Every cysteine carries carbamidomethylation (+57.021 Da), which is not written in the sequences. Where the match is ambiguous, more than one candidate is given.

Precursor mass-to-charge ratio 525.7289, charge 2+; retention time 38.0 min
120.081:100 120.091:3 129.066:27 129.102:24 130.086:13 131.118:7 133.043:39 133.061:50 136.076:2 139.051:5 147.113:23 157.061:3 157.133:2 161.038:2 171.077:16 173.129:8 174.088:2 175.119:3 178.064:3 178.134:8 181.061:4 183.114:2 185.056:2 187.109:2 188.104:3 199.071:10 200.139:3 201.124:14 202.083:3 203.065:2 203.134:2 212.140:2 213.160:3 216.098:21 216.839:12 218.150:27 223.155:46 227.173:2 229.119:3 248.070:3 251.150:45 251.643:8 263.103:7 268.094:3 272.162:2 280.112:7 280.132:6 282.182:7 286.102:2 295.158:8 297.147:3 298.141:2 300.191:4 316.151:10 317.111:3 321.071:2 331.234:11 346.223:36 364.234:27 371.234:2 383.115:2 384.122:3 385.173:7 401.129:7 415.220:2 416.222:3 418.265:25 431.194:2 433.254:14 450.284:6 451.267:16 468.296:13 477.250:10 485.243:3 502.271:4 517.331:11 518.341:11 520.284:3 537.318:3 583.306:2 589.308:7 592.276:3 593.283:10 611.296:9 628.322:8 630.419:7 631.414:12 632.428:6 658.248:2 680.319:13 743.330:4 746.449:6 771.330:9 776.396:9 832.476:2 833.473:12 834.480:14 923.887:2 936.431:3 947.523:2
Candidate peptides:
- HILSCCFN, 0.99
Molecular formula: C44H67N13O13S2
Monoisotopic mass: 1049.4423 Da
Matched intensity: 43%
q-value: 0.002
From protein: Protein-glutamine gamma-glutamyltransferase 4 (Tgm4, Q8BZH1)
Position in protein: 177-184
Species: Mus musculus
Peptide ends: one end was not made by the enzyme
Stretches of unproven order: H1-I2
Annotated peaks:
imm(F): 120.081
imm(C(cam)): 133.043
y1+: 133.061
a2+: 223.155
b2+: 251.150
y2-NH3+: 263.103
y2+: 280.132
b5-H2O++: 297.147
b3-H2O+: 346.223
b3+: 364.234
b4-H2O+: 433.254
b4+: 451.267
a5+: 583.306
b5-H2O+: 593.283
b5+: 611.296
a6+: 743.330
b6+: 771.330

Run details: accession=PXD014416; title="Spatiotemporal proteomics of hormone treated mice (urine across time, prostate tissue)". Taxonomy: Mus musculus. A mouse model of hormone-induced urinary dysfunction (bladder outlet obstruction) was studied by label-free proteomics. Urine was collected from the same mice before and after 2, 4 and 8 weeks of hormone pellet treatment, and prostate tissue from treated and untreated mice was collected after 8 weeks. Sample details: material: prostate; treatment: untreated; time: 8 weeks. The digestion used trypsin. Acquired on Q Exactive with HCD.